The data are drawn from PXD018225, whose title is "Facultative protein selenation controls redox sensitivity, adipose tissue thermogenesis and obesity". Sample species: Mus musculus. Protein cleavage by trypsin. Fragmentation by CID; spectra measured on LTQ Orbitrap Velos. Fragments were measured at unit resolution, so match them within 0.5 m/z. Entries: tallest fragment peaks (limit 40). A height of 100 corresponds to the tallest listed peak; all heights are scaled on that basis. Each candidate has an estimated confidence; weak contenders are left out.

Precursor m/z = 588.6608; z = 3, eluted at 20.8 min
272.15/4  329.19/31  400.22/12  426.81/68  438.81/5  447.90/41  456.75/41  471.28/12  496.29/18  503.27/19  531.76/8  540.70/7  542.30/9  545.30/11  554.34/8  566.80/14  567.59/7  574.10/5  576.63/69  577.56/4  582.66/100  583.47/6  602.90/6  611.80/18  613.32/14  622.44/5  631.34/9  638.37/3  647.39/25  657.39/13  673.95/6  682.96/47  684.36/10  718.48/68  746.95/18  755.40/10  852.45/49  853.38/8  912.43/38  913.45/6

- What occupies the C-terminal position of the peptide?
  Arginine, symbol R.

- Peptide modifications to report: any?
  Yes, it has a TMT 6/10/11-plex tag on the N-terminus.

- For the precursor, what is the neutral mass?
  By the relation M = (m/z − 1.00728) × 3, M is 1762.961 Da.

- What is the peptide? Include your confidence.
    [TMT6plex]-TATPGPGTPAAAAAAGPR, probability 99%

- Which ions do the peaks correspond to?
  - 272.15: y2
- 329.19: y3
- 400.22: y4
- 426.81: y10^2
- 456.75: b8^2
- 471.28: y5
- 496.29: b9-H2O^2
- 503.27: b3
- 531.76: b10-H2O^2
- 540.70: b10^2
- 542.30: y6
- 545.30: y13-H2O^2
- 554.34: y13^2
- 576.63: b11^2
- 602.90: b12-H2O^2
- 611.80: b12^2
- 613.32: y7
- 622.44: y15-H2O^2
- 631.34: y15^2
- 638.37: b13-H2O^2
- 647.39: b13^2
- 657.39: b5
- 673.95: b14-H2O^2
- 682.96: b14^2
- 684.36: y8
- 718.48: b15^2
- 746.95: b16^2
- 755.40: y9
- 852.45: y10
- 853.38: y10 isotope
- 912.43: b8
- 913.45: b8 isotope